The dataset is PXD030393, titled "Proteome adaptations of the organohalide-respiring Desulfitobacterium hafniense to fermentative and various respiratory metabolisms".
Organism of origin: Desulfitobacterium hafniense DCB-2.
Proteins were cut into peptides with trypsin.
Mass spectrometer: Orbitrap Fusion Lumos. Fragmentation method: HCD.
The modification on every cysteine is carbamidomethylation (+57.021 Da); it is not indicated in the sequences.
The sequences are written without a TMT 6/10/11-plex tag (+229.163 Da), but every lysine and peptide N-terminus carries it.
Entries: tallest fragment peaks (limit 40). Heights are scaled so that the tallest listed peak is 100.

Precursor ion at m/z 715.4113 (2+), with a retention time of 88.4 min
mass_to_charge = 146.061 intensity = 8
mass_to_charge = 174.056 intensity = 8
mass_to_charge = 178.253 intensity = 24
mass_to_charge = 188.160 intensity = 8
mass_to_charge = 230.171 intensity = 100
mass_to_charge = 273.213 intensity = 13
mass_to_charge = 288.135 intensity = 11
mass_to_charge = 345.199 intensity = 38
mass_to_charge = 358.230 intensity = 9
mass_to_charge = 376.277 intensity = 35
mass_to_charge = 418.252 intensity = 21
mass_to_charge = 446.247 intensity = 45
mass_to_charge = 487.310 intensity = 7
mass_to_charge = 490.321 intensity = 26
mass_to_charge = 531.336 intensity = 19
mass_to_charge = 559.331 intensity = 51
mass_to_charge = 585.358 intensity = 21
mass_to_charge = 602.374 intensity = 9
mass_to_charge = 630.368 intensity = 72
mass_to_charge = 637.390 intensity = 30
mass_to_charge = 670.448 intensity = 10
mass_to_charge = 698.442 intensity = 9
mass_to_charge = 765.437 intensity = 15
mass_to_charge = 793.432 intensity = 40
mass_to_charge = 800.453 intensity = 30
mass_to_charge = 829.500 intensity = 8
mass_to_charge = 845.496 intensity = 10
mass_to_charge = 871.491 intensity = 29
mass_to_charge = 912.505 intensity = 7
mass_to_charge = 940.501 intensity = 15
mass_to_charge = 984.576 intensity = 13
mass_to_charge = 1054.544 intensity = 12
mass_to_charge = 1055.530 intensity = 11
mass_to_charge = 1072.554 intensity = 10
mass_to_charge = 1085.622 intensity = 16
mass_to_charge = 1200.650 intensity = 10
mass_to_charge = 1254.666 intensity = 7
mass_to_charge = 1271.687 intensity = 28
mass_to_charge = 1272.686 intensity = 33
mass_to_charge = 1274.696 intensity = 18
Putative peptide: DTLAYFNK
Chance of being right: 99%
PTMs: only the fixed ones
Formula: C61[13C]8H106N12[15N]2O18
Backbone bonds with an ion: 7 of 7
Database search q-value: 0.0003
From protein: HEPN domain protein (Dhaf_4163, B8FTS9)
Location: 70-77
Organism: Desulfitobacterium hafniense
Order taken from the database: none
Peaks accounted for:
230.171 → tag ion
345.199 → b1
376.277 → y1
418.252 → a2
446.247 → b2
490.321 → y2
531.336 → a3
559.331 → b3
602.374 → a4
630.368 → b4
637.390 → y3
765.437 → a5
793.432 → b5
800.453 → y4
871.491 → y5
912.505 → a6
940.501 → b6
984.576 → y6
1054.544 → b7
1085.622 → y7